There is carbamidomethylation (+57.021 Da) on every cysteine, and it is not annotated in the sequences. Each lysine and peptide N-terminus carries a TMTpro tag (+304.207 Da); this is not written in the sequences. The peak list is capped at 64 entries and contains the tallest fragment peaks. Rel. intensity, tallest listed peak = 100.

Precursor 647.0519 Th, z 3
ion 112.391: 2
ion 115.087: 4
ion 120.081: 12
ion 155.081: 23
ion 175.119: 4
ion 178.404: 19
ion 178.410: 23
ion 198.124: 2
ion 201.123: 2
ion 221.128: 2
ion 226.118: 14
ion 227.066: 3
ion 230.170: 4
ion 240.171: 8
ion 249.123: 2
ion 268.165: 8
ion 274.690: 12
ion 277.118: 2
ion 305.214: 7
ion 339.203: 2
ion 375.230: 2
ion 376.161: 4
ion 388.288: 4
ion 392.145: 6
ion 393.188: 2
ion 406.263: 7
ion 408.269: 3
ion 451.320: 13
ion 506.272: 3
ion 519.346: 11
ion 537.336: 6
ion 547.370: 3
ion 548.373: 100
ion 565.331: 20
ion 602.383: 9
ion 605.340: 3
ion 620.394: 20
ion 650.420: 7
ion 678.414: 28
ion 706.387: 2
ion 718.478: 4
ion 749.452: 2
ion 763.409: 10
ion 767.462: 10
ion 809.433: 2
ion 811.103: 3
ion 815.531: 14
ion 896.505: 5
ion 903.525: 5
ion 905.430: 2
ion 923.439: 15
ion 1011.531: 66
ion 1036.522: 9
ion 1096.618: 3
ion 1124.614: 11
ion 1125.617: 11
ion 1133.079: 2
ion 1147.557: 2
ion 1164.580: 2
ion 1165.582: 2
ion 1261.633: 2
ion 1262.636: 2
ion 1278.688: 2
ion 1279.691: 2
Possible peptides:
#1 TLTFEDIPGIPK, 99%
Monoisotopic mass: 1938.1323 Da
Explained intensity: 62%
Protein's organism: Homo sapiens
Neutral mass: 1938.134 Da
Order not fixed by the main ion series: none
Fragment ions:
y1 451.320
y2 548.373
y2++ 274.690
y4 718.478
y5 815.531
y5++ 408.269
b1 406.263
b2 519.346
b3 620.394
b4 767.462
b5 896.505
b6 1011.531
b7 1124.614
b9 1278.688
b3-H2O 602.383
b4-H2O 749.452
a7 1096.618
int. PG 155.081
int. TF-CO 221.128
int. TF 249.123
int. IPG 268.165
int. FE 277.118
int. FED 392.145
F immonium 120.081
intact tag 305.214
b7 isotope 1125.617
b9 isotope 1279.691

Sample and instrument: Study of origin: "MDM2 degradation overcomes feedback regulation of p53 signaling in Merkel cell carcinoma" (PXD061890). Organism of origin: Homo sapiens. Cells lysed in 8 M urea/EPPS, reduced (TCEP), alkylated (iodoacetamide), methanol-chloroform precipitated, trypsin digested, TMT labelled and fractionated; analysed on Orbitrap Fusion Lumos. Protein digestion was performed with trypsin. The spectra come from Orbitrap Fusion Lumos, and fragmentation was by HCD.